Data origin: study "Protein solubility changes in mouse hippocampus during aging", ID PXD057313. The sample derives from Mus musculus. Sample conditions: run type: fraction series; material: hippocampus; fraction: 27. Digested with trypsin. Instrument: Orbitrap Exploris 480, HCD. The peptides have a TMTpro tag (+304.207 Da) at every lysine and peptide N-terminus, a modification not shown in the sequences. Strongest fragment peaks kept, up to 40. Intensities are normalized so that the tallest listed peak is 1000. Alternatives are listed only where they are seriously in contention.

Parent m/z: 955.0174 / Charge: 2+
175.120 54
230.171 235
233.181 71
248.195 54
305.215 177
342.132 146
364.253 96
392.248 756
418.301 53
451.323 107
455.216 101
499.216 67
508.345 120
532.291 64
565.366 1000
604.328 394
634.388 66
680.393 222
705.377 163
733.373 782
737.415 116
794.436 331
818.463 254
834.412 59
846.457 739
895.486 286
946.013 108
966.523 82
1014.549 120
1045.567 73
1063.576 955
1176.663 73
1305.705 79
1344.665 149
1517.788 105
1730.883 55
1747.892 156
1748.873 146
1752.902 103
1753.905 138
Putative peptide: SPDELPATGGDGGK [0.99]
PTMs: only the fixed ones
Mass error: +6.1 ppm
Backbone bonds with an ion: 12 of 13
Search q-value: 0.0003
Protein match: Protein diaphanous homolog 1 (Diaph1, O08808)
Species: Mus musculus
Peak annotations:
* 305.215 = tag ion
* 342.132 = internal-PDE
* 364.253 = a1+
* 392.248 = b1+
* 451.323 = y1+
* 455.216 = internal-PDEL
* 499.216 = internal-PATGGD
* 508.345 = y2+
* 532.291 = y9++
* 565.366 = y3+
* 604.328 = b3+
* 680.393 = y4+
* 705.377 = a4+
* 733.373 = b4+
* 737.415 = y5+
* 794.436 = y6+
* 818.463 = a5+
* 846.457 = b5+
* 895.486 = y7+
* 946.013 = prec-H2O++
* 966.523 = y8+
* 1014.549 = b7+
* 1045.567 = y9-H2O+
* 1063.576 = y9+
* 1176.663 = y10+
* 1305.705 = y11+
* 1344.665 = b11+
* 1517.788 = y13+